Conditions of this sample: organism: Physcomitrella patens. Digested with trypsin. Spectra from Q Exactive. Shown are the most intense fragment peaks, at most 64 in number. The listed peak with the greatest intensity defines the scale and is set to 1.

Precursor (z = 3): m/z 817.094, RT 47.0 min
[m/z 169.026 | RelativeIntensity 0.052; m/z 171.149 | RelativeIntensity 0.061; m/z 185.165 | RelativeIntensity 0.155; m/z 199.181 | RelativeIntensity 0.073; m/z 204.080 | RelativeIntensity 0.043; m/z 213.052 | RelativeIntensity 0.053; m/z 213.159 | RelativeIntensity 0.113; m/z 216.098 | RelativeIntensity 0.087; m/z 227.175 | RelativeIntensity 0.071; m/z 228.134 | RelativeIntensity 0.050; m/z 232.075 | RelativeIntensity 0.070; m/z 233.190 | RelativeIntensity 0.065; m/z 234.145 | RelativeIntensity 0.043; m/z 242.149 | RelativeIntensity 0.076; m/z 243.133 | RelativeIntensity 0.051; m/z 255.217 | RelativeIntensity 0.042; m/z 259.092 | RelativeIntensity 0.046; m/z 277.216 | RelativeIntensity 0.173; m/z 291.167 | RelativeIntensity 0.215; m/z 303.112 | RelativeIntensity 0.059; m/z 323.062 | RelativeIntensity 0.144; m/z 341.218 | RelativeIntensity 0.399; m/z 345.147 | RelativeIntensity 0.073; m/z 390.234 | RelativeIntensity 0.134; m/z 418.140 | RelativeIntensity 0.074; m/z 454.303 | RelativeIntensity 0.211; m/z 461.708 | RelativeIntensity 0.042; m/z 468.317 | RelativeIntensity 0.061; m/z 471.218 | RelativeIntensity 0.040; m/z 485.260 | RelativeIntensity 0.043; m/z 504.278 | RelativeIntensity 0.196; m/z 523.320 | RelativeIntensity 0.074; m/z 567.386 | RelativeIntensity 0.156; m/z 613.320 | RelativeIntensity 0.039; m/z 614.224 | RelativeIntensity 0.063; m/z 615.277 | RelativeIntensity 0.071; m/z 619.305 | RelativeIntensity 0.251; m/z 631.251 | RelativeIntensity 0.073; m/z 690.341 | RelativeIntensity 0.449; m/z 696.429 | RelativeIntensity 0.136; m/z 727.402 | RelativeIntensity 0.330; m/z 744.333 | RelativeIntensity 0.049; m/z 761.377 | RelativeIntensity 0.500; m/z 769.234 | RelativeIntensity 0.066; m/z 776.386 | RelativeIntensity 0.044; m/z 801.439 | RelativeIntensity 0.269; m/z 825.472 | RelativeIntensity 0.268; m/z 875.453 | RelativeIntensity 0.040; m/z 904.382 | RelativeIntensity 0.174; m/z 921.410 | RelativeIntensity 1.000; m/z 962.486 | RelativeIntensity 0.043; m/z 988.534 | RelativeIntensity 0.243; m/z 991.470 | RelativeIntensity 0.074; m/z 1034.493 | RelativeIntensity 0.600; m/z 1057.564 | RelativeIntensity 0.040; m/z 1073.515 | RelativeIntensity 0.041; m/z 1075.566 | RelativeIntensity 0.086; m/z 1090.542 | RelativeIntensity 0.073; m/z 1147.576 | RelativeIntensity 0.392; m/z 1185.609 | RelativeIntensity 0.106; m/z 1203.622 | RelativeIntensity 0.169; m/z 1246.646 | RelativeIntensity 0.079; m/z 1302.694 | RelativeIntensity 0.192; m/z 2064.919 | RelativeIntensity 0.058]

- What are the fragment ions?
  234.15 (y2 +SK), 291.17 (y3 +G), 390.23 (y4 +V), 504.28 (y5 +N), 619.31 (y6 +D), 690.34 (y7 +A), 761.38 (y8 +A), 921.41 (y9 +C(cam)), 1034.49 (y10 +I), 1147.58 (y11 +L), 1246.65 (y12 +V), 213.16 (b2 +LV), 341.22 (b3 +Q), 454.30 (b4 +L), 567.39 (b5 +L), 696.43 (b6 +E), 825.47 (b7 +E), 988.53 (b8 +Y), 1075.57 (b9 +S), 1203.62 (b10 +Q), 1302.69 (b11 +V), 904.38 (y9-NH3), 1057.56 (b9-H2O), 1185.61 (b10-H2O), 185.17 (a2), 199.18 (internal LL-CO), 204.08 (internal C(cam)A-CO), 216.10 (internal SQ), 227.18 (internal LL), 228.13 (internal VQ), 232.08 (internal C(cam)A), 242.15 (internal QL), 243.13 (internal LE), 259.09 (internal EE), 303.11 (internal C(cam)AA), 418.14 (internal C(cam)AAD), 485.26 (internal LLEE)

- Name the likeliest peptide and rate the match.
  LVQLLEEYSQVLIC(cam)AADNVGSK
Assignment confidence: 0.99
Runners-up: -

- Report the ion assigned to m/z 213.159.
  Peak at m/z 213.159, assigned b2: the first 2 residues (LV), charge 1+.

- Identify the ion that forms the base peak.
  mz=921.410; ion=y9; description=the last 9 residues (CAADNVGSK), charge 1+

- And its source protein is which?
  60S acidic ribosomal protein P0 (LOC112284913, A9RZU5, Physcomitrium patens), residues 18 to 39.

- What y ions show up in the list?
  y2, y3, y4, y5, y6, y7, y8, y9, y10, y11 and y12.